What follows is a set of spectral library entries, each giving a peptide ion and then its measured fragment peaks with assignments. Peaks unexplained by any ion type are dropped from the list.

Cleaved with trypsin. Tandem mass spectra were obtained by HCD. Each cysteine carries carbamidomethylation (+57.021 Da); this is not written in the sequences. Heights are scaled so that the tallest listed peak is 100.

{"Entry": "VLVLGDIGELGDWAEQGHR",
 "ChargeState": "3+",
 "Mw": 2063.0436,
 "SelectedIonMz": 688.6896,
 "peaks": [[159.092, 3, "imm. W"], [171.113, 3, "internal LG"], [175.119, 10, "y1"], [185.165, 79, "a2"], [187.071, 3, "internal GE"], [201.123, 5, "internal DI-CO"], [213.160, 100, "b2"], [215.139, 2, "internal EL-CO"], [229.118, 2, "internal DI"], [243.134, 2, "internal EL"], [270.181, 3, "internal VLG"], [286.140, 23, "internal LGD"], [300.155, 8, "internal IGE"], [312.228, 31, "b3"], [326.243, 4, "internal LVL"], [343.161, 4, "internal GDIG"], [369.199, 12, "y3"], [385.208, 11, "internal VLGD"], [399.224, 4, "internal LGDI"], [413.239, 2, "internal IGEL"], [415.182, 4, "internal DIGE"], [425.312, 2, "b4"], [480.231, 2, "y4-NH3"], [497.258, 15, "y4"], [528.236, 3, "y9^2+"], [584.778, 8, "y10^2+"], [626.300, 17, "y5"], [649.299, 3, "y11^2+"], [668.804, 2, "y12-H2O^2+"], [669.305, 2, "y12-H2O^2+ isotope"], [677.810, 20, "y12^2+"], [697.337, 26, "y6"], [734.352, 15, "y13^2+"], [791.865, 5, "y14^2+"], [792.367, 7, "y14^2+ isotope"], [811.372, 3, "y15-H2O^2+"], [811.871, 5, "y15-H2O^2+ isotope"], [820.376, 30, "y15^2+"], [867.913, 3, "y16-H2O^2+"], [868.413, 4, "y16-NH3^2+"], [876.918, 22, "y16^2+"], [883.416, 37, "y7"], [917.447, 2, "y17-H2O^2+"], [926.453, 16, "y17^2+"], [982.993, 2, "y18^2+"], [998.443, 17, "y8"], [1037.453, 2, "y9-H2O"], [1038.444, 3, "y9-NH3"], [1055.464, 79, "y9"], [1168.547, 37, "y10"], [1297.590, 11, "y11"], [1336.602, 2, "y12-H2O"], [1337.599, 3, "y12-H2O isotope"], [1354.611, 46, "y12"], [1467.694, 4, "y13"], [1639.740, 4, "y15"]]}
Certainty: 99%

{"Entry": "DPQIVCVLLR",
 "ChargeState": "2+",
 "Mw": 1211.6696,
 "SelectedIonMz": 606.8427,
 "peaks": [[175.119, 14, "y1"], [185.092, 12, "a2"], [195.076, 5, "b2-H2O"], [213.087, 9, "b2"], [214.154, 4, "internal QI-CO"], [226.118, 10, "internal PQ"], [242.149, 3, "internal QI"], [260.106, 2, "internal VC"], [288.203, 5, "y2"], [323.135, 6, "b3-H2O"], [324.119, 2, "b3-NH3"], [339.202, 4, "internal PQI"], [341.145, 23, "b3"], [359.174, 2, "internal VCV"], [373.190, 1, "internal IVC"], [384.261, 1, "y3-NH3"], [401.286, 8, "y3"], [426.234, 5, "a4"], [436.218, 1, "b4-H2O"], [454.229, 13, "b4"], [500.355, 8, "y4"], [540.814, 3, "y9-NH3^2+"], [549.328, 9, "y9^2+"], [553.298, 4, "b5"], [660.385, 42, "y5"], [759.454, 100, "y6"], [872.537, 56, "y7"], [983.570, 11, "y8-NH3"], [1000.596, 22, "y8"]]}
Certainty: 99%

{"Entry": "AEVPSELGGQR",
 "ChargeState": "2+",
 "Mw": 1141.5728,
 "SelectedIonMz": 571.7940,
 "peaks": [[157.097, 2, "internal PS-CO"], [173.092, 11, "a2"], [175.119, 5, "y1"], [185.092, 3, "internal PS"], [197.128, 4, "internal VP"], [201.087, 42, "b2"], [228.134, 2, "internal LGG"], [272.160, 2, "a3"], [296.124, 3, "internal PSE-H2O"], [300.155, 4, "b3"], [314.135, 4, "internal PSE"], [360.199, 1, "y3"], [413.214, 3, "y8-H2O^2+"], [417.220, 8, "y4"], [422.220, 49, "y8^2+"], [427.219, 3, "internal PSEL"], [466.225, 1, "b5-H2O"], [471.754, 9, "y9^2+"], [530.304, 11, "y5"], [659.346, 8, "y6"], [728.363, 3, "y7-H2O"], [746.378, 19, "y7"], [765.383, 1, "b8-H2O"], [825.421, 2, "y8-H2O"], [826.406, 2, "y8-NH3"], [843.431, 100, "y8"], [942.500, 9, "y9"]]}
Certainty: 99%

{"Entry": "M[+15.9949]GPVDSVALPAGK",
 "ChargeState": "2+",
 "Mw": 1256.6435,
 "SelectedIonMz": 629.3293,
 "peaks": [[129.102, 9, "y1-H2O"], [147.113, 9, "y1"], [177.069, 8, "a2"], [204.134, 14, "y2"], [205.064, 12, "b2"], [275.171, 8, "y3"], [302.117, 6, "b3"], [354.213, 5, "y4-H2O"], [372.224, 100, "y4"], [485.308, 13, "y5"], [516.212, 9, "b5"], [527.300, 21, "y11^2+"], [556.345, 19, "y6"], [597.329, 24, "precursor-CH4SO^2+"], [655.412, 11, "y7"], [742.445, 23, "y8"], [822.433, 7, "b9-CH4SO"], [857.471, 49, "y9"], [956.539, 12, "y10"], [1053.592, 14, "y11"], [1110.612, 10, "y12"]]}
Certainty: 99%

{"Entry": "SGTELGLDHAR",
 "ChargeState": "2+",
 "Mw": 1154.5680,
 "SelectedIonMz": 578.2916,
 "peaks": [[145.061, 3, "b2"], [175.119, 4, "y1"], [203.102, 2, "internal TE-CO"], [213.087, 5, "internal TE-H2O"], [228.097, 13, "b3-H2O"], [231.097, 6, "internal TE"], [246.108, 12, "b3"], [246.156, 4, "y2"], [344.181, 3, "internal TEL"], [347.156, 2, "a4"], [357.140, 18, "b4-H2O"], [375.150, 10, "b4"], [383.214, 18, "y3"], [391.218, 6, "y7^2+"], [446.735, 6, "y8-H2O^2+"], [455.741, 3, "y8^2+"], [470.224, 8, "b5-H2O"], [497.258, 9, "y9-H2O^2+"], [498.241, 14, "y4"], [506.263, 6, "y9^2+"], [569.285, 8, "precursor-H2O^2+"], [611.325, 13, "y5"], [651.321, 4, "y6-NH3"], [668.346, 100, "y6"], [781.430, 62, "y7"], [892.465, 3, "y8-H2O"], [910.472, 15, "y8"], [1011.521, 4, "y9"]]}
Certainty: 99%